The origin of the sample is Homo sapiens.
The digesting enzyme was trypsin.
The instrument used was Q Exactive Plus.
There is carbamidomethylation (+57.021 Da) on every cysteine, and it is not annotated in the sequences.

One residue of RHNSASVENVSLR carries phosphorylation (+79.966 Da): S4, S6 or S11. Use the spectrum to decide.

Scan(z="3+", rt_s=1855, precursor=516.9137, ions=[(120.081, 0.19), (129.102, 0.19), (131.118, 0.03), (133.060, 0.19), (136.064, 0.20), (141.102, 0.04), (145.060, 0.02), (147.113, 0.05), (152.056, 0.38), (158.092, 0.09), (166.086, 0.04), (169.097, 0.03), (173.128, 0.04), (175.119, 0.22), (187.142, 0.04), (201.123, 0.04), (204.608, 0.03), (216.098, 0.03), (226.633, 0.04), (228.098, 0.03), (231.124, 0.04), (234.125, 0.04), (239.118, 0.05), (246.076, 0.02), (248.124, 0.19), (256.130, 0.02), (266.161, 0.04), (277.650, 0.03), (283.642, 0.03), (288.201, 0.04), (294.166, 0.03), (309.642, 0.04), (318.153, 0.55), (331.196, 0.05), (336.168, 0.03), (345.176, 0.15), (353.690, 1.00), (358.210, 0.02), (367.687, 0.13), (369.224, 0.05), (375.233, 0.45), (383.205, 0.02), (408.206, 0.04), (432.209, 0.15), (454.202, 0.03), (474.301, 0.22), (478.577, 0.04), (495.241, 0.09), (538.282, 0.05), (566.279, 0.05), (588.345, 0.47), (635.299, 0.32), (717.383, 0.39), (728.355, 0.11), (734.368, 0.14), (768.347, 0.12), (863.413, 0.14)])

The position is S6, as in RHNSAS[+79.9663]VENVSLR. Evidence: b4^2 at 248.124, b4 at 495.241 and b5 at 566.279. Fits S6. Does not fit S4. Putting the modification on S6 matches y3 at 375.233, y5 at 588.345 and y6 at 717.383; putting it on S11 does not.

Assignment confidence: 99%
Labelled peaks:
mz,ion
175.119,y1
288.201,y2
375.233,y3
474.301,y4
588.345,y5
717.383,y6
294.166,b2
408.206,b3
204.608,b3^2
495.241,b4
248.124,b4^2
566.279,b5
283.642,b5^2
158.092,y1-NH3
358.210,y3-NH3
239.118,b4-H2O^2
635.299,b6-H3PO4
318.153,b6-H3PO4^2
734.368,b7-H3PO4
367.687,b7-H3PO4^2
863.413,b8-H3PO4
432.209,b8-H3PO4^2
538.282,a5
173.128,internal-SL-CO
201.123,internal-SL